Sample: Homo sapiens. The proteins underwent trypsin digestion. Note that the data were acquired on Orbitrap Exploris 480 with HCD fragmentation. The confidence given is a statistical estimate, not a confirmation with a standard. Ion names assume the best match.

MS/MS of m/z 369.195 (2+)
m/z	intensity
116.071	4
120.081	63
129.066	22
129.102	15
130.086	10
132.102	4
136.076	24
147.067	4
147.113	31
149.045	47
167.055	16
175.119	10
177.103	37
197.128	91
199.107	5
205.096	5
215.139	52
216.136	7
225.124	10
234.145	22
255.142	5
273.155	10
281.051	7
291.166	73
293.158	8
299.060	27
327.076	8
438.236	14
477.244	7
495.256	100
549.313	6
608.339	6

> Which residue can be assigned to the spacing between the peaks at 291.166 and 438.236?
Between the peaks lies a gap of 147.070, matching phenylalanine (F), for which the residue mass is 147.068.

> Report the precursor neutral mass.
Result 736.375 Da; calc: (m/z − 1.00728) × 2.

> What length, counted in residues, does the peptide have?
Length: 7 residues.

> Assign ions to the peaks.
{"120.081": "imm F", "129.102": "y1-H2O", "130.086": "y1-NH3", "147.113": "y1", "177.103": "int. GF-CO", "205.096": "int. GF", "215.139": "a2", "216.136": "y2-H2O", "225.124": "b2-H2O", "234.145": "y2", "273.155": "y3-H2O", "291.166": "y3", "438.236": "y4", "477.244": "y5-H2O", "495.256": "y5", "608.339": "y6"}

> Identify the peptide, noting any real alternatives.
EIGFGSK
Reliability: almost certain, 99%

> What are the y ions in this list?
y1, y2, y3, y4, y5 and y6.

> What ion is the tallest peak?
m/z 495.256, ion y5, the last 5 residues (GFGSK), charge 1+.

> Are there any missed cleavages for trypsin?
The peptide contains none.